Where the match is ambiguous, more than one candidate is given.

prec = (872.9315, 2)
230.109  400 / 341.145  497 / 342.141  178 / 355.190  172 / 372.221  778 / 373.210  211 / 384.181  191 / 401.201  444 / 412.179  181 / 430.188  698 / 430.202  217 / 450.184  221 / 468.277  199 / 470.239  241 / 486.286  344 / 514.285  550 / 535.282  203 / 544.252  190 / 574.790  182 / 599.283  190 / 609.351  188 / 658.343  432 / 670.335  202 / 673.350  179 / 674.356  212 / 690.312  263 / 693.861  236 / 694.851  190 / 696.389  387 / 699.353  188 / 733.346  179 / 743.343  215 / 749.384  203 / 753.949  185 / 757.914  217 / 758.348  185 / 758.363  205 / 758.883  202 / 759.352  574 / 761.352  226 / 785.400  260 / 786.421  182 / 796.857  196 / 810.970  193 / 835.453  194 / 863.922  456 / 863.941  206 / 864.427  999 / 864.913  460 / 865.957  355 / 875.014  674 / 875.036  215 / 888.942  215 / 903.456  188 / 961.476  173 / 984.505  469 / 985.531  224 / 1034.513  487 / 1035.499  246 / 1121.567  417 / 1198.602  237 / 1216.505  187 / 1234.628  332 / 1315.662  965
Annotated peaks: y6 = 758.348; y8 +LI = 984.505; y11 +PAY = 1315.662; y11(2+) = 658.343; y12(2+) +A = 693.861; b4 = 430.188; b7 +PAY = 761.352; y13-17(2+) = 749.384; b3-18 = 341.145; b4-18 = 412.179; b7-18 = 743.343; b11-17 = 1198.602; b13-18(2+) = 733.346; precursor-18(2+) = 863.922; precursor-17(2+) = 864.427; PAYLID internal = 673.350
Likeliest peptide: ETQAPAYLIDLMHDK
Match probability: 90%
Next best: n/a
Precursor mass error: -1.0 ppm | Share of listed intensity explained: 32% | Bonds covered: 4 of 14 | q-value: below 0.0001 | Taxon: Homo sapiens | Precursor neutral mass: 1743.848 Da

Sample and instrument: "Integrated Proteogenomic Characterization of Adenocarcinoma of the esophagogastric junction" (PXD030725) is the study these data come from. The origin of the sample is Homo sapiens. The sample: material: esophagogastric junction tissue. Enzyme used for proteolysis: trypsin. Spectra were acquired on autoflex.